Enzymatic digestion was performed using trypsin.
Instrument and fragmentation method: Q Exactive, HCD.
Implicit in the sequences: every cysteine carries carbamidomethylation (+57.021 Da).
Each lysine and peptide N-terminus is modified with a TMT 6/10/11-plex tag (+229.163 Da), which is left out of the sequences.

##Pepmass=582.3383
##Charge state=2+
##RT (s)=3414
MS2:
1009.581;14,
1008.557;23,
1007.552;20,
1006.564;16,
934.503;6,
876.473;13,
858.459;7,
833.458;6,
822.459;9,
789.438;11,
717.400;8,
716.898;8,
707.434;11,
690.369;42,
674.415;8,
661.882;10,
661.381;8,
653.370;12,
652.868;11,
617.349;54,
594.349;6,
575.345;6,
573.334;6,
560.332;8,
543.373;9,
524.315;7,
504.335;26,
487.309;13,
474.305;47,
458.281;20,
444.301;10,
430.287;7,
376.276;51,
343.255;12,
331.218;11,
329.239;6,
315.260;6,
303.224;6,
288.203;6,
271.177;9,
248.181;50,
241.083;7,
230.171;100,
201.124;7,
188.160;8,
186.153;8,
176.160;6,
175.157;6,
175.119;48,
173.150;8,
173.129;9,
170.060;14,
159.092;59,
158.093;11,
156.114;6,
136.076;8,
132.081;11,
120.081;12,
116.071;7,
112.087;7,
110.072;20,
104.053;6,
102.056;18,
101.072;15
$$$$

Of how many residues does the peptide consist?
Residues: 8.

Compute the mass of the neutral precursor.
Result 1162.662 Da; calc: (m/z − 1.00728) × 2.

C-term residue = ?
Arginine [R].

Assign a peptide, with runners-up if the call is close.
TLMDVSLR
Chance of being right: 0.99

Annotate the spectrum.
104.053 is immonium M | 112.087 is immonium R-17 | 158.093 is y1-17 | 175.119 is y1 | 230.171 is intact tag | 271.177 is y2-17 | 288.203 is y2 | 303.224 is a1 | 331.218 is b1 | 444.301 is b2 | 474.305 is y4 | 573.334 is precursor-18^2+ | 575.345 is b3 | 690.369 is b4 | 789.438 is b5 | 833.458 is y7 | 858.459 is b6-18 | 876.473 is b6

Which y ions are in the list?
y1, y2, y4 and y7.

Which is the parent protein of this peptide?
Hexokinase-2 (hk2, A0A669ED38), residues 53 to 60.

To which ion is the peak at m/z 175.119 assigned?
It is y1 at m/z 175.119: the last residue (R), charge 1+.